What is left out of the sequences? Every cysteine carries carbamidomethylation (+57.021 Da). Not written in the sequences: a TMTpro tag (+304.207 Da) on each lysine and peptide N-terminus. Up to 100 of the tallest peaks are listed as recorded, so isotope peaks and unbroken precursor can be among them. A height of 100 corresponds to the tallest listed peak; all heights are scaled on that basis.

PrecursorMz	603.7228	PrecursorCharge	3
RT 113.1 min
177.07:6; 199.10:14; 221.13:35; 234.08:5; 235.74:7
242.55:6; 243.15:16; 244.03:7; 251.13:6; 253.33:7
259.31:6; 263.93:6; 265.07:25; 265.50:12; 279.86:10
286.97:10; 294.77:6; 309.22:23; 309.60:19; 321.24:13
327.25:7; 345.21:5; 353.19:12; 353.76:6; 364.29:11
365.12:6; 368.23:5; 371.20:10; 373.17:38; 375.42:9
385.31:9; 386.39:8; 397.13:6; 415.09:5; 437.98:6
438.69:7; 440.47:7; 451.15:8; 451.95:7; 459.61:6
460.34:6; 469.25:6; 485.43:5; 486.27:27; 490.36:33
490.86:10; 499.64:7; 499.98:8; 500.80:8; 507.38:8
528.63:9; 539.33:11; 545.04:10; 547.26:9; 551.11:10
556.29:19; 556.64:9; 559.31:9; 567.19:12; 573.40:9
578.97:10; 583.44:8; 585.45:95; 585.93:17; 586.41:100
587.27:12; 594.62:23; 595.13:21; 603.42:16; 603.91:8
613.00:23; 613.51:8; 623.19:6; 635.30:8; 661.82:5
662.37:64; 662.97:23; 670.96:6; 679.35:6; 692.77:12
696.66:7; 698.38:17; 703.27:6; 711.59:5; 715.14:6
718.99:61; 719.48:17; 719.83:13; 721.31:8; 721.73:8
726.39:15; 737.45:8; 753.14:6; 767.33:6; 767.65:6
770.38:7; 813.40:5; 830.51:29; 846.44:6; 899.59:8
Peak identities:
| m/z | ion |
|---|---|
| 373.17 | y3 +PTR |
| 486.27 | y4 +L |
| 585.45 | y5 +V |
| 698.38 | y6 +L |
| 490.36 | y9²⁺ +PAL |
| 830.51 | b5 |
| 499.98 | b7²⁺ +PA |
| 556.29 | b8²⁺ +L |
| 613.00 | b9²⁺ +L |
| 662.37 | b10²⁺ +V |
| 718.99 | b11²⁺ +L |
| 469.25 | y4-NH3 |
| 899.59 | a6 |
Peptide candidates:
1. LLDALPALLVLPTR, probability 0.99
Modified residues: only the fixed ones
Formula: C79[13C]7H150N18[15N]2O21
Calculated monoisotopic mass: 1808.1460 Da
Share of listed intensity explained: 32%
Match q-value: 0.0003
Protein: Transcriptional regulator, AraC family (KY5_6353, A0A291QI27)

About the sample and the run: The analysed material came from Streptomyces formicae. Experimental condition: material: whole-cell biomass; medium: SFM agar; time: 5 days growth. Proteins were subjected to digestion with trypsin. The measurements used Orbitrap Eclipse as the mass spectrometer and CID for fragmentation. Low-resolution MS/MS; allow 0.5 m/z on fragment masses.